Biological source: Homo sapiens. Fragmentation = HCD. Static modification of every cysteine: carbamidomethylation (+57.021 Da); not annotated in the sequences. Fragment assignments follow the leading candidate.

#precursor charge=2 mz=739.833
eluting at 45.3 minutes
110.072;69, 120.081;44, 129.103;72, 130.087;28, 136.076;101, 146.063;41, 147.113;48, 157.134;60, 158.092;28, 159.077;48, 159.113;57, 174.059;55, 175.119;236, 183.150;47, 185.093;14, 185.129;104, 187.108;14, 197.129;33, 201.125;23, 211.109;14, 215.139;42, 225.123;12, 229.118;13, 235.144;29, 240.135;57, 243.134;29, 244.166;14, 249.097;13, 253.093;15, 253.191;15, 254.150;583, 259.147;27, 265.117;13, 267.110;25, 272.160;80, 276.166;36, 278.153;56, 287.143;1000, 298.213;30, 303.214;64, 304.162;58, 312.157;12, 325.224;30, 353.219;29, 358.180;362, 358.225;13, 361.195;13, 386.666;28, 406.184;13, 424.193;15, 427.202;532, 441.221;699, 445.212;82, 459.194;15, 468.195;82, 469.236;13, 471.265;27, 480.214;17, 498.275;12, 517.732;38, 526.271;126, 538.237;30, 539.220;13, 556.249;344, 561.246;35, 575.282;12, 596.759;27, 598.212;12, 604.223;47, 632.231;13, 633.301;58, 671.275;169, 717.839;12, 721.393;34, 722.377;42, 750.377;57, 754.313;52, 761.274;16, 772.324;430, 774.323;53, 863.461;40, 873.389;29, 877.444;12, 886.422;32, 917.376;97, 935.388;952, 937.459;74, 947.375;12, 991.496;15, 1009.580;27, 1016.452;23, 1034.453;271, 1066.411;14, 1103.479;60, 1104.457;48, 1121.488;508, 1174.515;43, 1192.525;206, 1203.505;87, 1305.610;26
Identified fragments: 110.072 immonium H, 136.076 immonium Y, 146.063 a1, 157.134 internal-LA-28, 158.092 y1-17, 159.077 internal-AS, 159.113 internal-SV-28, 174.059 b1, 175.119 y1, 185.129 internal-LA, 187.108 internal-SV, 249.097 internal-HE-18, 253.093 internal-DH, 254.150 internal-LAS-18, 259.147 a2, 265.117 internal-YT, 267.110 internal-HE, 272.160 internal-LAS, 287.143 b2, 304.162 y2, 358.180 b3, 386.666 y6^2, 424.193 y3-17, 427.202 b4-18, 441.221 y3, 445.212 b4, 459.194 y7-18^2, 468.195 y7^2, 517.732 y8^2, 526.271 b5-18, 538.237 y4-18, 539.220 y4-17, 556.249 y4, 561.246 y9^2, 671.275 y5, 754.313 y6-18, 772.324 y6, 917.376 y7-18, 935.388 y7, 1016.452 y8-18, 1034.453 y8, 1103.479 y9-18, 1104.457 y9-17, 1121.488 y9, 1174.515 y10-18, 1192.525 y10, 1305.610 y11
Call: [+42.0106]-MLASVYTDDHER
Reliability: 99%
Modified residues: acetylation on the N-terminus
Formula: C62H95N17O23S
Share of listed intensity explained: 83%
Bonds covered: 11 of 11
Measured neutral mass: 1477.651 Da